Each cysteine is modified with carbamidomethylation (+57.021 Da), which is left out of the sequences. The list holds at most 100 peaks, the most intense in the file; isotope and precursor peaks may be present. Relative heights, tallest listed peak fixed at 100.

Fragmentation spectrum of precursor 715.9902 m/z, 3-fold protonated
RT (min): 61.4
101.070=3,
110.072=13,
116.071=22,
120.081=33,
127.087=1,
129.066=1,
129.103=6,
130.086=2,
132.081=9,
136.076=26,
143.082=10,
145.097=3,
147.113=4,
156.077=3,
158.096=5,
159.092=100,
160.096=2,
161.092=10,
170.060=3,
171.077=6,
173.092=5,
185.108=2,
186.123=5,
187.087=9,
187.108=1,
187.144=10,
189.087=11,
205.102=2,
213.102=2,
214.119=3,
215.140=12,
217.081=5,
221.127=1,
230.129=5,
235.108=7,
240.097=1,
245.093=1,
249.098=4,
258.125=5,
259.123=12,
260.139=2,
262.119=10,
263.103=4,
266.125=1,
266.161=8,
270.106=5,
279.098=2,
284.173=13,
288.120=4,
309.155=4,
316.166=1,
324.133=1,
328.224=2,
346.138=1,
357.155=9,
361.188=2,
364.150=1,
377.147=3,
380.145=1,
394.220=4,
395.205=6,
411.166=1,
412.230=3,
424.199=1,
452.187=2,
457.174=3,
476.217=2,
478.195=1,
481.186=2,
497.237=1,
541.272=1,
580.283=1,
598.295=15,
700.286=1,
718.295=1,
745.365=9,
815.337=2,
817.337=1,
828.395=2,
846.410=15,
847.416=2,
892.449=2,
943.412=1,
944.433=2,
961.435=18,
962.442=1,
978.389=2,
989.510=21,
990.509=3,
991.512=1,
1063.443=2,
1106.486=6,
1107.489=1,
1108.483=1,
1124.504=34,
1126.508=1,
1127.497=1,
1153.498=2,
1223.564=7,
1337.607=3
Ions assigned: [(101.070, "imm(Q)"), (110.072, "imm(H)"), (120.081, "imm(F)"), (129.103, "y(1)-H2O"), (130.086, "y(1)-NH3"), (136.076, "imm(Y)"), (145.097, "AT-CO internal"), (147.113, "y(1)"), (159.092, "imm(W)"), (160.096, "imm(W) M+1"), (161.092, "a(2)"), (171.077, "b(2)-H2O"), (173.092, "AT internal"), (186.123, "NV-CO internal"), (189.087, "b(2)"), (214.119, "NV internal"), (217.081, "TD internal"), (230.129, "WA-CO internal"), (235.108, "DF-CO internal"), (258.125, "WA internal"), (262.119, "FN internal"), (263.103, "DF internal"), (266.125, "QH internal"), (266.161, "y(2)-H2O"), (279.098, "YD internal"), (284.173, "y(2)"), (288.120, "ATD internal"), (346.138, "TDF-H2O internal"), (357.155, "b(3)-H2O"), (361.188, "FNV internal"), (364.150, "TDF internal"), (377.147, "DFN internal"), (380.145, "YDT internal"), (394.220, "y(3)-H2O"), (395.205, "y(3)-NH3"), (412.230, "y(3)"), (452.187, "GEQH internal"), (476.217, "DFNV internal"), (478.195, "TDFN internal"), (541.272, "y(4)"), (580.283, "y(5)-H2O"), (598.295, "y(5)"), (745.365, "y(6)"), (828.395, "y(7)-H2O"), (846.410, "y(7)"), (847.416, "y(7) M+1"), (943.412, "y(8)-H2O"), (961.435, "y(8)"), (962.442, "y(8) M+1"), (1106.486, "y(9)-H2O"), (1107.489, "y(9)-H2O M+1"), (1108.483, "y(9)-H2O M+2"), (1124.504, "y(9)"), (1223.564, "y(10)"), (1337.607, "y(11)")]
Possible sequences: {"STWATDFNVYDTFGEQHK": 0.99}
Modifications: none; Formula: C97H132N24O32; Precursor error: +2.2 ppm; Backbone bonds with an ion: 12 of 17; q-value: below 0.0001; Precursor neutral mass: 2144.949 Da; Stretches of unproven order: S1-T2, W3-F7

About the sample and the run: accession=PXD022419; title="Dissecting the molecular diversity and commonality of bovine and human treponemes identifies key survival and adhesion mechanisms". Conditions of this sample: material: cell pellet. Proteolysis: trypsin. Acquisition instrument: Q Exactive.